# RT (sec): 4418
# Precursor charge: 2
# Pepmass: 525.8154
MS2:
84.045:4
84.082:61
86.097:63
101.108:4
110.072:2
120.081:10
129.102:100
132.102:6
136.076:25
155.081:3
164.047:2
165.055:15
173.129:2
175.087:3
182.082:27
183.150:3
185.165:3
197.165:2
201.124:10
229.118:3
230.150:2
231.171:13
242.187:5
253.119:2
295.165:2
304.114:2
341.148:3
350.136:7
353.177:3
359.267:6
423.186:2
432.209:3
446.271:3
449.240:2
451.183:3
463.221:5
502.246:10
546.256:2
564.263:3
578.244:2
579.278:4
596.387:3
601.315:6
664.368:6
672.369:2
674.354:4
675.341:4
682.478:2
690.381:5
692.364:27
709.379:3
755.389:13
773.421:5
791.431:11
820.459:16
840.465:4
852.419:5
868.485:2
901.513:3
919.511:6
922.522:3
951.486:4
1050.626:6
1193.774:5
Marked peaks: 84.082 (imm K-NH3), 86.097 (imm L/I), 101.108 (a1), 120.081 (imm F), 132.102 (y1), 230.150 (b2), 231.171 (y2), 304.114 (int. TSD), 350.136 (int. SDF), 359.267 (y3), 432.209 (b4), 451.183 (int. TSDF), 463.221 (int. SDFL), 579.278 (b5), 664.368 (a6), 674.354 (b6-H2O), 675.341 (b6-NH3), 692.364 (b6), 820.459 (b7), 901.513 (b8-H2O), 922.522 (y8), 1050.626 (p)
Candidates, best first: {"KTSDFLKVL": "near certain, 99%"}
Molecular formula: C49H83N11O14 | Theoretical neutral mass: 1049.6121 Da | Mass error: +3.9 ppm | Matched intensity: 45% | Taxon: Homo sapiens

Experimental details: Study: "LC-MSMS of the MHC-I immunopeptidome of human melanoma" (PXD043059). Sampled organism(s): Homo sapiens. Recorded for this sample: extract: MHC class I immunoprecipitated peptides. Enzyme: none (no digestion step). Spectra were acquired on orbitrap.